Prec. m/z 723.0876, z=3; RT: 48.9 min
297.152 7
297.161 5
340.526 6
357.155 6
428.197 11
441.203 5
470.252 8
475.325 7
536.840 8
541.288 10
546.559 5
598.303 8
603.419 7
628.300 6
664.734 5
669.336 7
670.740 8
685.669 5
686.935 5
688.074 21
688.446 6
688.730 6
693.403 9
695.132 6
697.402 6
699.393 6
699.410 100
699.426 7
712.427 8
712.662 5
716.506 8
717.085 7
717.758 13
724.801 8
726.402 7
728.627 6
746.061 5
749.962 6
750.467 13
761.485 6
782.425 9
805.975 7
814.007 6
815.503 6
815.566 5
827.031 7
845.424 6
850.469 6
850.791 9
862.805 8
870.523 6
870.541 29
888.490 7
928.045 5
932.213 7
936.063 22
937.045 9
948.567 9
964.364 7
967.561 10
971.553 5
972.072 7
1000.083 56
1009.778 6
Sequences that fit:
#1 APGAMLQIEALQEVLKKLKS, probability 0.99
Monoisotopic mass: 2166.2446 Da
Mass error: -1.7 ppm
Matched intensity: 50%
Protein: Cocaine- and amphetamine-regulated transcript protein (Cartpt, P56388)
Protein positions: 60-79
Organism: Mus musculus
Order not fixed by the main ion series: G3-A4, E9-L11, Q12-E13, K17-L18, K19-S20
Assignments: 297.152 -> b4, 428.197 -> b5, 475.325 -> y4, 536.840 -> y9^2, 541.288 -> b6, 598.303 -> int PGAMLQ, 603.419 -> y5, 669.336 -> b7, 699.410 -> y19^3, 716.506 -> y6, 717.085 -> p-H2O^3, 749.962 -> y13^2, 782.425 -> b8, 814.007 -> y14^2, 815.566 -> y7, 870.541 -> y15^2, 936.063 -> y16^2, 967.561 -> b18^2, 1000.083 -> y18^2

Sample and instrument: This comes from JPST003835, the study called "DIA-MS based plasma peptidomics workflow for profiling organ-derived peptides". Species sampled: Mus musculus. Recorded for this sample: material: hippocampus; extract: endogenous peptide extract. Note that the peptides were measured with no protease digestion. Spectra were acquired on timsTOF HT.